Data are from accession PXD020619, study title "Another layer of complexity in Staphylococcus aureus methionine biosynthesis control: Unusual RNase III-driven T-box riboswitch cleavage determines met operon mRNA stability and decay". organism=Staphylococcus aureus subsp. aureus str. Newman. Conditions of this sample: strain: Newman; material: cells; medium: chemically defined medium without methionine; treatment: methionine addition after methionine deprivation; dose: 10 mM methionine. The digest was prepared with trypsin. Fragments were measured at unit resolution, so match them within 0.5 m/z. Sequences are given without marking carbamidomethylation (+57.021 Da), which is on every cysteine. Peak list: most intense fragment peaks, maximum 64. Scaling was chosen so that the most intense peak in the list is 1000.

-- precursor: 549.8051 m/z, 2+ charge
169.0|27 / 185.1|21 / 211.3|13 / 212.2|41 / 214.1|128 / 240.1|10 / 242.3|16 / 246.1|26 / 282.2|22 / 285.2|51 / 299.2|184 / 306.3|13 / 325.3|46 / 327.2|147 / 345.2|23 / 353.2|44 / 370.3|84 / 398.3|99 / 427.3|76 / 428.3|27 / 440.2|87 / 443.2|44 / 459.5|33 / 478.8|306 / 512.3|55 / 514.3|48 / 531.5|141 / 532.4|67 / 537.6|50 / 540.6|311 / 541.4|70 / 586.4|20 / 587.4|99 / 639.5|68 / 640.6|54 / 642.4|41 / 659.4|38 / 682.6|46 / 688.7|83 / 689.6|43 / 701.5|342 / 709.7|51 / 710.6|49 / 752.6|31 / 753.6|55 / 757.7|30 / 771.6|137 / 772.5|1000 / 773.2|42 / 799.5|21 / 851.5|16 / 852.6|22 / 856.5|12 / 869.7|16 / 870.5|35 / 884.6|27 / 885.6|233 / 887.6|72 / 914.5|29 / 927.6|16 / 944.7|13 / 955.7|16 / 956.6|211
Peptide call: AAALANFDLGK(+8.01), toss-up, 50% or AAAIANFDLGK(+8.01), toss-up, 50%
Precursor neutral mass: 1097.596 Da
Fragment annotation (first sequence):
* 212.2 = y2
* 214.1 = b3
* 299.2 = a4
* 325.3 = y3
* 327.2 = b4
* 370.3 = a5
* 398.3 = b5
* 440.2 = y4
* 478.8 = y9^2
* 512.3 = b6
* 540.6 = p-H2O^2
* 587.4 = y5
* 642.4 = b7-NH3
* 659.4 = b7
* 701.5 = y6
* 772.5 = y7
* 870.5 = b9-NH3
* 885.6 = y8
* 887.6 = b9
* 944.7 = b10
* 956.6 = y9